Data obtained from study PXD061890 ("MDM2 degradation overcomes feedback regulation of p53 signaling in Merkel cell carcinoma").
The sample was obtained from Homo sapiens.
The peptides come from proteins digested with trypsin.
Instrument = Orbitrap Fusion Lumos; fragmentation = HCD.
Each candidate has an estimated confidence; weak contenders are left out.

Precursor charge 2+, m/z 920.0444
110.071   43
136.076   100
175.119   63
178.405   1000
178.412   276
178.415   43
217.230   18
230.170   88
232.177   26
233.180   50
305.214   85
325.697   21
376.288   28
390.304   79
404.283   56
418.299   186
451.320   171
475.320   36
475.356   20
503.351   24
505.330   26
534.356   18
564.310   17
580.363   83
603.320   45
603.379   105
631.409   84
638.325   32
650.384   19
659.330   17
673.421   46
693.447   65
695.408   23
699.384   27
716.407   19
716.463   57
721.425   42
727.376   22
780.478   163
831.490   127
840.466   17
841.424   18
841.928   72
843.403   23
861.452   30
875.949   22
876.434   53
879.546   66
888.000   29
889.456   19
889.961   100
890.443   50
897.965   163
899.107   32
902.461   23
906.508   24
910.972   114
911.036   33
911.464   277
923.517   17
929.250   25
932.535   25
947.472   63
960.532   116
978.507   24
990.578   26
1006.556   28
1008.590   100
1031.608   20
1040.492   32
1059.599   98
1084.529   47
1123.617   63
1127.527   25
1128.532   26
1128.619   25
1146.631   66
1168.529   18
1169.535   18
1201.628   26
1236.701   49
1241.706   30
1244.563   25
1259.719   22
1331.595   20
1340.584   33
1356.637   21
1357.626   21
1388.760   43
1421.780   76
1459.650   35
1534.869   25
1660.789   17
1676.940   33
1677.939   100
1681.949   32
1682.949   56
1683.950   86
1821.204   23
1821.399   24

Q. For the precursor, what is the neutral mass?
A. Taking the proton mass 1.00728 off the m/z and then multiplying by 2 gives 1838.074 Da.

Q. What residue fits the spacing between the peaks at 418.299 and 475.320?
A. Between the peaks lies a gap of 57.021, matching glycine (G), for which the residue mass is 57.021.

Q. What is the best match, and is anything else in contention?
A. {"(tmtpro)-IGQLDEVSLEK(tmtpro)": "firm"}

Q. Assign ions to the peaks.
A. 451.320 [y1]; 580.363 [y2]; 693.447 [y3]; 780.478 [y4]; 879.546 [y5]; 1008.590 [y6]; 1123.617 [y7]; 1236.701 [y8]; 1421.780 [y10]; 418.299 [b1]; 475.320 [b2]; 603.379 [b3]; 716.463 [b4]; 831.490 [b5]; 960.532 [b6]; 1059.599 [b7]; 1146.631 [b8]; 1259.719 [b9]; 1388.760 [b10]; 990.578 [y6-H2O]; 1128.619 [b8-H2O]; 1241.706 [b9-H2O]; 390.304 [a1]; 932.535 [a6]; 1031.608 [a7]; 911.036 [precursor-H2O²⁺]; 305.214 [tag ion]

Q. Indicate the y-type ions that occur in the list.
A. y1, y2, y3, y4, y5, y6, y7, y8 and y10.

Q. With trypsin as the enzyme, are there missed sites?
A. There are none.

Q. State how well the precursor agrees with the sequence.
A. The theoretical value, m/z 920.0396, yields a relative error of +5.2 ppm.